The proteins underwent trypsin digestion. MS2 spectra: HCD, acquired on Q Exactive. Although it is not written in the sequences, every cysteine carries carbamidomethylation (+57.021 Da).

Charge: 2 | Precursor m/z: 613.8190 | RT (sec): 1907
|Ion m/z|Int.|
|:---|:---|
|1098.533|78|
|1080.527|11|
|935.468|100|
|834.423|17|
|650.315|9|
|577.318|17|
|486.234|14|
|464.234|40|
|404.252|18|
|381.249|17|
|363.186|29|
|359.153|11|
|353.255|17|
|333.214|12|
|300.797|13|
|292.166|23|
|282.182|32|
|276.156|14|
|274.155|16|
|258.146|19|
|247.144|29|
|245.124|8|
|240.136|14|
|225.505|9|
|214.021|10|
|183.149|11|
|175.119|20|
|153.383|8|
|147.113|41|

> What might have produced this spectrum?
KYTEQITSEK
How sure: 0.99
Close rivals: none

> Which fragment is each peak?
147.11	y1
276.16	y2
363.19	y3
464.23	y4
577.32	y5
834.42	y7
935.47	y8
1098.53	y9
292.17	b2
650.32	b5
1080.53	b9
258.15	y2-H2O
274.16	b2-H2O
359.15	int TEQ

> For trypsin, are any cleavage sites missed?
Missed sites: 1, after K1.